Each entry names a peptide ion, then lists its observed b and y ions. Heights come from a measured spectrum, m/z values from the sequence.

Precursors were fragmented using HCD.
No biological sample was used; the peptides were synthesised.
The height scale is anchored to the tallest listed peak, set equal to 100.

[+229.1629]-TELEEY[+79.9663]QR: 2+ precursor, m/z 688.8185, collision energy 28
175.1190	89	y1
303.1775	11	y2
331.2179	52	b1
460.2605	95	b2
546.2072	60	y3
573.3445	44	b3
675.2498	62	y4
702.3871	100	b4
804.2924	14	y5
831.4297	89	b5
917.3765	42	y6
1046.4191	15	y7
1074.4594	26	b6
1202.5179	36	b7

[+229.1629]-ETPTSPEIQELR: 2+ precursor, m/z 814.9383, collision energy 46
175.1190	80	y1
288.2030	56	y2
359.2128	100	b1
417.2456	7	y3
460.2605	58	b2
545.3042	8	y4
557.3132	2	b3
658.3882	33	y5
745.3929	29	b5
787.4308	2	y6
842.4457	2	b6
884.4836	14	y7
971.4883	23	b7
1072.5634	4	y9
1084.5724	2	b8
1169.6161	9	y10
1270.6637	2	y11

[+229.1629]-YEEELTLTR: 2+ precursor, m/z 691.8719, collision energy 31
175.1190	100	y1
276.1666	9	y2
389.2507	9	y3
393.2336	37	b1
490.2984	9	y4
522.2761	35	b2
603.3824	44	y5
651.3187	34	b3
732.4250	26	y6
780.3613	78	b4
861.4677	31	y7
893.4454	50	b5
990.5102	38	y8
994.4930	58	b6
1107.5771	24	b7
1208.6248	28	b8

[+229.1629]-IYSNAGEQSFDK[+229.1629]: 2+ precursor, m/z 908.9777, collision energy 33
343.2543	100	b1
376.2757	96	y1
491.3027	14	y2
506.3176	29	b2
593.3496	15	b3
638.3711	8	y3
707.3926	18	b4
725.4031	18	y4
778.4297	13	b5
835.4511	8	b6
853.4617	16	y5
964.4937	11	b7
1039.5258	19	y7
1092.5522	11	b8
1110.5629	18	y8
1179.5844	7	b9
1224.6058	7	y9
1311.6378	14	y10
1441.6797	21	b11

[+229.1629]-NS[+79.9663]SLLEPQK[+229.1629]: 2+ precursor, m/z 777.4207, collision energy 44
344.2131	44	b1
376.2757	55	y1
504.3343	14	y2
511.2115	2	b2
598.2435	1	b3
601.3871	100	y3
711.3276	4	b4
730.4297	11	y4
824.4117	2	b5
843.5137	6	y5
956.5978	2	y6
1043.6299	2	y7

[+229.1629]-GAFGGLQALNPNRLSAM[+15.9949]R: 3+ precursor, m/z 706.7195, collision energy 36
120.0811	6	Imm-F
175.1190	70	y1
287.1917	12	b1
358.2288	20	b2
393.1915	1	y3
480.2235	5	y4
480.7558	4	y8^2
505.2972	16	b3
562.3187	20	b4
593.3076	4	y5
594.3193	2	y10^2
619.3401	100	b5
629.8379	2	y11^2
732.4242	63	b6
763.4255	13	b13^2
807.4307	4	y15^2
819.9675	6	b14^2
860.4828	43	b7
863.4835	17	b15^2
880.9648	4	y16^2
899.0021	29	b16^2
916.4834	4	y17^2
931.5199	59	b8
972.5198	10	b17^2
1044.6040	20	b9
1158.6469	22	b10
1255.6996	6	b11
1369.7426	2	b12

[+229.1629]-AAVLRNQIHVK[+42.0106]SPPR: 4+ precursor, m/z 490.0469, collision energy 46
175.1190	38	y1
185.1159	4	y3^2
272.1717	17	y2
301.2073	17	b1
369.2245	37	y3
370.7527	18	b5^2
372.2444	41	b2
427.7741	23	b6^2
456.2565	46	y4
471.3128	26	b3
491.8034	100	b7^2
548.3455	27	b8^2
584.3969	8	b4
616.8749	29	b9^2
626.3621	41	y5
725.4304	24	y6
862.4894	10	y7
982.5995	8	b7

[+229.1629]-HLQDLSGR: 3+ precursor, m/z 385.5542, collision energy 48
175.1190	38	y1
184.1182	15	b1^2
232.1404	13	y2
319.1725	30	y3
367.2291	100	b1
432.2565	20	y4
480.3132	6	b2
547.2834	4	y5

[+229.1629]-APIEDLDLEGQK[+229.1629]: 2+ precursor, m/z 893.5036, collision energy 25
301.2073	100	b1
376.2757	20	y1
398.2601	2	b2
504.3343	5	y2
511.3441	9	b3
561.3558	39	y3
640.3867	15	b4
690.3984	14	y4
743.4036	39	y11^2
755.4137	45	b5
803.4824	57	y5
868.4977	8	b6
918.5094	13	y6
983.5247	46	b7
1031.5934	39	y7
1096.6088	7	b8
1146.6204	17	y8
1225.6514	23	b9
1275.6630	10	y9
1282.6729	3	b10
1388.7471	2	y10
1410.7314	7	b11
1485.7998	76	y11

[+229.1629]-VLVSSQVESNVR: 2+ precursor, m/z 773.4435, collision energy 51
175.1190	67	y1
274.1874	10	y2
329.2386	100	b1
388.2303	5	y3
416.2196	1	y7^2
442.3227	65	b2
475.2623	12	y4
541.3911	33	b3
604.3049	2	y5
628.4232	16	b4
715.4551	7	b5
843.5137	4	b6

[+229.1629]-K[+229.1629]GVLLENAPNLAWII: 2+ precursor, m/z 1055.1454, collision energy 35
245.1860	3	y2
587.4281	8	b1
606.8895	47	b7^2
642.4080	94	b8^2
644.4496	3	b2
690.9344	8	b9^2
743.5180	9	b3
747.9559	100	b10^2
804.4979	64	b11^2
840.0164	47	b12^2
856.6021	9	b4
933.0561	2	b13^2
969.6861	8	b5
1098.7288	8	b6
1212.7716	16	b7
1283.8087	25	b8
1494.9044	2	b10